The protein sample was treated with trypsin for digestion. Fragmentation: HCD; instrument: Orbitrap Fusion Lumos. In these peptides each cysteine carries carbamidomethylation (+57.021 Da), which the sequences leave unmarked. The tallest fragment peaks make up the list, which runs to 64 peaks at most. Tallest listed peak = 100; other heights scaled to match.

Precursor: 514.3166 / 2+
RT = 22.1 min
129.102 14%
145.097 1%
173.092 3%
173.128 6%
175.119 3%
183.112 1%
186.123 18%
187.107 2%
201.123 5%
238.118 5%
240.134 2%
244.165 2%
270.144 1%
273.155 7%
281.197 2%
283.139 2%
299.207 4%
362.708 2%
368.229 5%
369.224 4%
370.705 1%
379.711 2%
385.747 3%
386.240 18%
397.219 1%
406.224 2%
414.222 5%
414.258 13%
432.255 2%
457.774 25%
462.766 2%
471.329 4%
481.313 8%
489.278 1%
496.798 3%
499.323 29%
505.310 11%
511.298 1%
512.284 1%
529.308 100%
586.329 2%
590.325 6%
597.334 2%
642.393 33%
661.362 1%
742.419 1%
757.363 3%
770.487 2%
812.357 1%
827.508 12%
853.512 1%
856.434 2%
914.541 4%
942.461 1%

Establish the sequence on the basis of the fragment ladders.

The neutral mass calculated from the precursor m/z 514.3166 and charge 2+ is 1026.619 Da.

y ions, from the C-terminus, starting at water plus a proton (19.018):
y1 175.119: +156.101 = R
y ion 432.255: +257.136 = tentatively A + W, or E + K, or R + T, order unknown
y ion 529.308: +97.053 = P
y ion 642.393: +113.085 = L/I
y ion 770.487: +128.094 = K
y ion 827.508: +57.021 = G
y ion 914.541: +87.033 = S
Remainder from the last y ion to MH+: 113.08 = L/I

b-ion ladder, read starting at the N-terminus, from a single proton (1.007):
b2 201.123: +200.116 = tentatively L/I + S, or T + V, order unknown
b4 386.240: +185.117 = tentatively G + K, order unknown
b5 499.323: +113.083 = L/I
b ion 853.512: +354.189 = a gap, left open
Gap between the last b ion and the whole peptide (MH+, less water): 156.10 = R

The steps fix LSGKLP{257.136}R, where a mass stands for residues that they leave open. L stands for leucine or isoleucine, which have the same mass.

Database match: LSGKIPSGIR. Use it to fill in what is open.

- SGI: calculated 257.138, observed 257.136
The peptide's calculated mass is 1026.619 Da.

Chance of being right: 99%
Explained peaks: y1 at 175.119; y4 at 432.255; y5 at 529.308; y6 at 642.393; y7 at 770.487; y7++ at 385.747; y8 at 827.508; y8++ at 414.258; y9 at 914.541; y9++ at 457.774; b2 at 201.123; b4 at 386.240; b5 at 499.323; b9 at 853.512; y5-H2O at 511.298; y5-NH3 at 512.284; b2-H2O at 183.112; b3-H2O at 240.134; b4-H2O at 368.229; b5-H2O at 481.313; a2 at 173.128; a5 at 471.329; parent-H2O++ at 505.310; int(GK) at 186.123; int(SGK) at 273.155; int(GKI) at 299.207